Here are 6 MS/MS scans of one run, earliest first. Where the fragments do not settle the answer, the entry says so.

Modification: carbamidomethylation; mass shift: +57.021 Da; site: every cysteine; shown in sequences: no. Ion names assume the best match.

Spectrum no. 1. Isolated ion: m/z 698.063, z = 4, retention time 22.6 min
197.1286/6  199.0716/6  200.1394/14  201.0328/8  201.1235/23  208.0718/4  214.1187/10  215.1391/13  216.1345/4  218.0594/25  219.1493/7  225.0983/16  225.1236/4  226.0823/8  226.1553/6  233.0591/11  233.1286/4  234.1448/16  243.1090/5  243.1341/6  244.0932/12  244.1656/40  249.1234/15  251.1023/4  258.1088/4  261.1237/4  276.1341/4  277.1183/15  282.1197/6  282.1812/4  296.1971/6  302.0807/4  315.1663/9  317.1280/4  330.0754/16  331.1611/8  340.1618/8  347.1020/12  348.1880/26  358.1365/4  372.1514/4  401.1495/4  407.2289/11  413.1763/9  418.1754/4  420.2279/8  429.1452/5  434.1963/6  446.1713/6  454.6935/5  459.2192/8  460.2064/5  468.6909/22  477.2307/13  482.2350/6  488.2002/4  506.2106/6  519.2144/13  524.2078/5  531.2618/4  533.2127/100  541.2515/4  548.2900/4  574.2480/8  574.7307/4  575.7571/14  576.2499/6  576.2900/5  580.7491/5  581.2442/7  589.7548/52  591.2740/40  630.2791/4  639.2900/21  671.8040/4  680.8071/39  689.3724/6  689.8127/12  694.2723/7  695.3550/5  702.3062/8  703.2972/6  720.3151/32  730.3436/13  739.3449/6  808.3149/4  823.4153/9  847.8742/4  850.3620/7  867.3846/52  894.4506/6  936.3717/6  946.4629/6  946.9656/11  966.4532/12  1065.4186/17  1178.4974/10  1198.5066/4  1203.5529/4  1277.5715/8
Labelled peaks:
234.1448 y2 +SK
348.1880 y3 +N
477.2307 y4 +E
591.2740 y5 +N
720.3151 y6 +E
867.3846 y7 +F
434.1963 y7(2+)
966.4532 y8 +V
225.0983 b2 +SH
506.2106 b5 +SHG
694.2723 b7 +MG
251.1023 b8(3+) +G
847.8742 b16(2+)
216.1345 y2-H2O
331.1611 y3-NH3
459.2192 y4-H2O
460.2064 y4-NH3
574.2480 y5-NH3
702.3062 y6-H2O
850.3620 y7-NH3
488.2002 b5-H2O
243.1090 int. GGQ
282.1197 int. SHG
315.1663 int. TVN
358.1365 int. NEN
372.1514 int. GGQE
Shortlist:
#1 SHSHGMGGQEIVTVNCEVFENENSK	99%
Modified residues: only the fixed ones | Intensity explained: 28% | Backbone bonds with an ion: 12 of 24

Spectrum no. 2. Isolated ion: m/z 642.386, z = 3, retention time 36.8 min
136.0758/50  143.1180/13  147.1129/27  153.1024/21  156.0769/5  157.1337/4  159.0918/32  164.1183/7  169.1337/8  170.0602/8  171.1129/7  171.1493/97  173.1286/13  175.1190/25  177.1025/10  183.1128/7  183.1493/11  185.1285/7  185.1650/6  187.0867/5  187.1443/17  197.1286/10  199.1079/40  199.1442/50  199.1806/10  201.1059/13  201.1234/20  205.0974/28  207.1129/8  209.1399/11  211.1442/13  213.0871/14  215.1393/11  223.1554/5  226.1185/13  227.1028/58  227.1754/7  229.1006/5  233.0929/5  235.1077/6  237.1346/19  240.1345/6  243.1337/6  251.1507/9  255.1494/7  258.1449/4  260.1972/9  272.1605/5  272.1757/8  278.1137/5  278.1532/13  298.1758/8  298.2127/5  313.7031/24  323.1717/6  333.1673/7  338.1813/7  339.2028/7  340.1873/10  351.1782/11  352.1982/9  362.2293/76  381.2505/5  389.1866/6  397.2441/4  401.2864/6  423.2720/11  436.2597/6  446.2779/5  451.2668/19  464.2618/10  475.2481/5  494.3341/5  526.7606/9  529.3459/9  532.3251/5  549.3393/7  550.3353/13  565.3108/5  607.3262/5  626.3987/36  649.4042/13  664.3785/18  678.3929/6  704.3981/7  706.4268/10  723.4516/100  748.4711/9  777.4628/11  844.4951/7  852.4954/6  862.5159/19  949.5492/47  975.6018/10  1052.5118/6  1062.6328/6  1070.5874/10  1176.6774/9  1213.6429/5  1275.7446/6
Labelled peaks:
175.1190 y1 +R
401.2864 y3 +II
529.3459 y4 +Q
626.3987 y5 +P
313.7031 y5(2+)
723.4516 y6 +P
362.2293 y6(2+)
852.4954 y7 +E
949.5492 y8 +P
1062.6328 y9 +I
1176.6774 y10 +N
1275.7446 y11 +V
199.1442 b2 +VV
298.2127 b3 +V
649.4042 b6 +TLH
748.4711 b7 +V
862.5159 b8 +N
975.6018 b9 +I
706.4268 y6-NH3
381.2505 b4-H2O
494.3341 b5-H2O
171.1493 a2
173.1286 int. VT-CO
183.1128 int. VT-H2O
183.1493 int. IP-CO
187.1443 int. TL-CO
197.1286 int. TL-H2O
199.1079 int. PE-CO
199.1806 int. II-CO
201.1234 int. VT
209.1399 int. HV-CO
211.1442 int. IP
215.1393 int. TL
223.1554 int. LH-CO
226.1185 int. PQ
227.1028 int. PE
227.1754 int. II
237.1346 int. HV
251.1507 int. LH
323.1717 int. PPQ
339.2028 int. PQI
340.1873 int. IPE
351.1782 int. HVN
352.1982 int. TLH
451.2668 int. VTLH
464.2618 int. LHVN
549.3393 int. PPQII
Shortlist:
#1 VVVTLHVNIPEPPQIIR at M+1	99%
Modified residues: none | Intensity explained: 64% | Backbone bonds with an ion: 12 of 16

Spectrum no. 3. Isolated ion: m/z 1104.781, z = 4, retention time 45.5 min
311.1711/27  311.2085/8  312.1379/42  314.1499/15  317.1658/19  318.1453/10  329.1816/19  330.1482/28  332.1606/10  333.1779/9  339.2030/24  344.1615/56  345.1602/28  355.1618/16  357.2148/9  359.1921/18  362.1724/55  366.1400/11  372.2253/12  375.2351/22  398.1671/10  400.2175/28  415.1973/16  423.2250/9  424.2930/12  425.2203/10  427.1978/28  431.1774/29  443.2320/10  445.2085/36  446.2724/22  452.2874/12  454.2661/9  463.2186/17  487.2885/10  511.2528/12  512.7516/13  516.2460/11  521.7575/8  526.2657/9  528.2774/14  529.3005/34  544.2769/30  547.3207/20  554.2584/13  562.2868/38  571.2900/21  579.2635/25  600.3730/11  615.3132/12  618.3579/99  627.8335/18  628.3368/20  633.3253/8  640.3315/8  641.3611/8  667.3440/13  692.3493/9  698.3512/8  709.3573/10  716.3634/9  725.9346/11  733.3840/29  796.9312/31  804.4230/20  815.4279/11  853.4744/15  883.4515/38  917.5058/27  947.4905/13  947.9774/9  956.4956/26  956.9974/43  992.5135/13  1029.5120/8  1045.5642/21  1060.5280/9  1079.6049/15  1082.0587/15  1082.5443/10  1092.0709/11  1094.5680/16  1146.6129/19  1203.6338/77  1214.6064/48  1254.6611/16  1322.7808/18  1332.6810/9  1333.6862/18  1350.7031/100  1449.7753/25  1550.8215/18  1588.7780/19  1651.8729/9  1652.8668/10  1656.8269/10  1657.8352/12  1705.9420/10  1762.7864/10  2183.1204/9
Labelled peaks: nothing assigned
Shortlist: unassigned

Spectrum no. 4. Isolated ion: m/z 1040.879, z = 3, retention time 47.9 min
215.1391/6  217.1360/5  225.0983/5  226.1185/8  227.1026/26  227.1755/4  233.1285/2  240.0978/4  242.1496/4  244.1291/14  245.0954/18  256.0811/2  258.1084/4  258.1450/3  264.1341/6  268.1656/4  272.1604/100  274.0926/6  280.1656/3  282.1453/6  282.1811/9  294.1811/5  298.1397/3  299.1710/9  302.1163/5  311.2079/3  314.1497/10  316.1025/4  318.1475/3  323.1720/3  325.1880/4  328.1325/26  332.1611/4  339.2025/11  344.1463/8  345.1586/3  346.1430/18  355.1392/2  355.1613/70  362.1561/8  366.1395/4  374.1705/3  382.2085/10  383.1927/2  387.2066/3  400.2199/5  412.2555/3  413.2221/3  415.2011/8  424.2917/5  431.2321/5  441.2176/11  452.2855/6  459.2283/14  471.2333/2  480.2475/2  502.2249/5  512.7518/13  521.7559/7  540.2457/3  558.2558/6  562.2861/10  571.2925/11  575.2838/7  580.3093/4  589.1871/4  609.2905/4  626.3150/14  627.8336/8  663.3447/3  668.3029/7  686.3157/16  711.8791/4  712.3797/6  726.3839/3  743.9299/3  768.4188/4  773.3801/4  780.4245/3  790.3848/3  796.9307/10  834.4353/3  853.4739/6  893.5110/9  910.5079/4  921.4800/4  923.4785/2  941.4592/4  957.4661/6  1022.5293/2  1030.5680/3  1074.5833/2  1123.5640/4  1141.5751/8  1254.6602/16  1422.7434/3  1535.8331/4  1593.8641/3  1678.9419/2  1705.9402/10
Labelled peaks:
272.1604 y3 +PVG
400.2199 y4 +Q
626.3150 y6 +PE
773.3801 y7 +F
957.4661 y9 +PS
225.0983 b2 +SH
362.1561 b3 +H
941.4592 b9
471.2333 b9(2+)
521.7559 b10(2+) +T
1141.5751 b11 +V
571.2925 b11(2+)
1254.6602 b12 +L
627.8336 b12(2+)
1422.7434 b14 +PA
711.8791 b14(2+)
1535.8331 b15 +L
768.4188 b15(2+)
796.9307 b16(2+) +G
1705.9402 b17 +L
853.4739 b17(2+)
382.2085 y4-H2O
383.1927 y4-NH3
609.2905 y6-NH3
344.1463 b3-H2O
512.7518 b10-H2O(2+)
1123.5640 b11-H2O
562.2861 b11-H2O(2+)
242.1496 int. ALG
258.1450 int. GTV
268.1656 int. GLP
282.1811 int. LPA
314.1497 int. PSF-H2O
323.1720 int. PPQ
325.1880 int. QPV
328.1325 int. PM[+15.9949]T-H2O
332.1611 int. PSF
339.2025 int. PALG
346.1430 int. PM[+15.9949]T
355.1613 int. PEQ
374.1705 int. FPE
415.2011 int. GLPM[+15.9949]
452.2855 int. PALGL
459.2283 int. LPM[+15.9949]T
558.2558 int. PSFPE
580.3093 int. PPQGTV
686.3157 int. PSFPEQ
712.3797 b14(2+) M+1
Shortlist:
#1 SHHPPQGTVTVLPALGLPM[+15.9949]TLPSFPEQPVG	99%
Modified residues: oxidation on M19 | Intensity explained: 66% | Backbone bonds with an ion: 15 of 29

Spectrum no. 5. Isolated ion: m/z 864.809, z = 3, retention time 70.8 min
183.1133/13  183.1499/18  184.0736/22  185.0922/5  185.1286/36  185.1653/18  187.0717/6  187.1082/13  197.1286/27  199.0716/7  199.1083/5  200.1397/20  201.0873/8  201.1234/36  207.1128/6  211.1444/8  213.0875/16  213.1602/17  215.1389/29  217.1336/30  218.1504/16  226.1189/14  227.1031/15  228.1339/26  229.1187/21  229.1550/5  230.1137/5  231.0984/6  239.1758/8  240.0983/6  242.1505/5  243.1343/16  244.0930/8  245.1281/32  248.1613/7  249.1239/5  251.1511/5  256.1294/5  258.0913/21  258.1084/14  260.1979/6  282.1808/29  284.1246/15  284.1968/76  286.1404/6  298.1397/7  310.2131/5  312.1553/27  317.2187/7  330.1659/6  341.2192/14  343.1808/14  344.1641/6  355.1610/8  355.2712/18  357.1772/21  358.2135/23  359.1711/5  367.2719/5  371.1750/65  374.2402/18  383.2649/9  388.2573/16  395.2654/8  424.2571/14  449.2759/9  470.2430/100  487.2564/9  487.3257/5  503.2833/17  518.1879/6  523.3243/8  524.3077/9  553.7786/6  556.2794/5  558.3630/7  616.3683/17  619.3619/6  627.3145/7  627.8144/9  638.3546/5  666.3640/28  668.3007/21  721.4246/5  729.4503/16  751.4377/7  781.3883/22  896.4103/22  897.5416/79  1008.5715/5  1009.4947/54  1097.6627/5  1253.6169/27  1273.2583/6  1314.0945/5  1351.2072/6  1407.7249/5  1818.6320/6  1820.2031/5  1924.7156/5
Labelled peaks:
260.1979 y2 +IK
374.2402 y3 +N
503.2833 y4 +E
616.3683 y5 +L
729.4503 y6 +I
897.5416 y8 +PA
449.2759 y8(2+)
1097.6627 y10 +SL
668.3007 b6
781.3883 b7 +I
896.4103 b8 +N[+0.9840]
1009.4947 b9 +L
553.7786 b10(2+) +P
1253.6169 b11 +F
627.3145 b11(2+)
199.0716 b2-NH3
282.1808 int. LPA
312.1553 int. LES-H2O
330.1659 int. LES
357.1772 int. LEN
358.2135 int. LPF
395.2654 int. LPAI
487.2564 int. PFLE
524.3077 int. PAILE
638.3546 int. PAILEN
627.8144 b11(2+) M+1
Shortlist:
#1 NTDSHLIN[+0.9840]LPFLESLPAILENIK	99%
Modified residues: deamidation on N8 | Intensity explained: 31% | Backbone bonds with an ion: 13 of 22

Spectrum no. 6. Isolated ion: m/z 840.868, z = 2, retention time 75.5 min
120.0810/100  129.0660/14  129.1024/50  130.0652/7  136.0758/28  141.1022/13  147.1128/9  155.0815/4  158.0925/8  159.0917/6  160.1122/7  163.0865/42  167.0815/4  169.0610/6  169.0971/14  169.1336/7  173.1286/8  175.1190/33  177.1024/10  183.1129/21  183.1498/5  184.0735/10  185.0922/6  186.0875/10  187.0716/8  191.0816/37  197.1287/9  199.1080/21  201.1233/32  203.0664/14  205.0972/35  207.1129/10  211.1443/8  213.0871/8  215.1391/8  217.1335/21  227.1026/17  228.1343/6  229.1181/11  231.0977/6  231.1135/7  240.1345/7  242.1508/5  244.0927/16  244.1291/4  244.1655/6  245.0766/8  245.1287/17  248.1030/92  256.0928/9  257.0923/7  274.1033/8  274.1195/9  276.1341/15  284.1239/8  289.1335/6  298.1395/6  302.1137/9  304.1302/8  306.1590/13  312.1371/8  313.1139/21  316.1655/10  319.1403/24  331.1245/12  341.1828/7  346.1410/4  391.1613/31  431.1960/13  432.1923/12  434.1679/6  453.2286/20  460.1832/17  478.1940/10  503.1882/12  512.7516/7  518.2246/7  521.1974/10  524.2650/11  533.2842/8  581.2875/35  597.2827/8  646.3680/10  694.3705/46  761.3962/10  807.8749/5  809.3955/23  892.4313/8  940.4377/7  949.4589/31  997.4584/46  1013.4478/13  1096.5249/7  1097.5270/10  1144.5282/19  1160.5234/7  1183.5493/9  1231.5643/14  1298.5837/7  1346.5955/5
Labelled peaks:
175.1190 y1 +R
306.1590 y2 +M
453.2286 y3 +F
524.2650 y4 +A
581.2875 y5 +G
694.3705 y6 +L
809.3955 y7 +D
1013.4478 y9 +GM[+15.9949]
1160.5234 y10 +F
191.0816 b1 +[+43.0058]-F
248.1030 b2 +G
319.1403 b3 +A
434.1679 b4 +D
521.1974 b5 +S
158.0925 y1-NH3
289.1335 y2-NH3
892.4313 y8-CH4SO
949.4589 y9-CH4SO
1096.5249 y10-CH4SO
1183.5493 y11-CH4SO
1298.5837 y12-CH4SO
503.1882 b5-H2O
163.0865 a1
242.1508 int. LGA
244.0927 int. GAD
256.0928 int. ADS-H2O
274.1033 int. ADS
276.1341 int. GAF
331.1245 int. GADS
120.0810 imm. F
Shortlist:
#1 [+43.0058]-FGADSFGM[+15.9949]DLGAFMR	90%
Modified residues: carbamylation on the N-terminus and oxidation on M8 | Intensity explained: 44% | Backbone bonds with an ion: 13 of 14

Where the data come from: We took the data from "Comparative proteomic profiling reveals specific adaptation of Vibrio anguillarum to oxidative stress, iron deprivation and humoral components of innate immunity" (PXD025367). The study examines how the fish pathogen Vibrio anguillarum adapts its proteome to conditions mimicking vibriosis: growth phase, oxidative stress, iron limitation and exposure to salmon serum (complement). Cell pellets and secretomes were profiled by label-free proteomics. Cultures in LB with 2% salt (LBs20) at 25°C harvested at several OD600 values or grown in M9va with salmon serum; pellet and secretome separated, bead homogenization, TCA precipitation, trypsin digestion, nanoLC-MS/MS on Ultimate 3000 with Q Exactive. Recorded for this sample: organism: Vibrio anguillarum. The digestion used trypsin. Instrument: Q Exactive, HCD.